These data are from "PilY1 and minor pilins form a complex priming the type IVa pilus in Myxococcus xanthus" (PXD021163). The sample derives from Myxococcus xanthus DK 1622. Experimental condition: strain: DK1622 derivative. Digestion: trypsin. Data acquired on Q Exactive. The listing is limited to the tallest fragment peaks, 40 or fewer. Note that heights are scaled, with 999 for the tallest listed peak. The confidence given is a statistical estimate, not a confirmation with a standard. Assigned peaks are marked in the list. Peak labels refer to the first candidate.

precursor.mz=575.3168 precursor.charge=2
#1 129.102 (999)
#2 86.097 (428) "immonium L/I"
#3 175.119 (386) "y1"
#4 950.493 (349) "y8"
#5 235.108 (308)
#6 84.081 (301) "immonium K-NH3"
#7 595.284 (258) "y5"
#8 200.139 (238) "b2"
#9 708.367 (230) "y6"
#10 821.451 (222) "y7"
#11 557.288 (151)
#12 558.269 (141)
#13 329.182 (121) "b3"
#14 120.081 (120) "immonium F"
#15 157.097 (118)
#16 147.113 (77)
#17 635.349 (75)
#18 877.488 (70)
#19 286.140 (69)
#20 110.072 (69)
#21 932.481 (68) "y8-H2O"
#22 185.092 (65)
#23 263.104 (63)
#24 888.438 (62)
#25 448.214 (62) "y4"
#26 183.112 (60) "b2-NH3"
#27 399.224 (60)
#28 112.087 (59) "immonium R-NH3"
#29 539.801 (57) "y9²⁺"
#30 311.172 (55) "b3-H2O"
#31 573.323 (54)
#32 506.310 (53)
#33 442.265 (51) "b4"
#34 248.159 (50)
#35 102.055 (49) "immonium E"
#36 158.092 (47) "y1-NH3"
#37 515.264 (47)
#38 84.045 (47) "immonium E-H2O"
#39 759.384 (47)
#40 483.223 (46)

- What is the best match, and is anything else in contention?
  AKELIFTGDR
Est. probability: 99%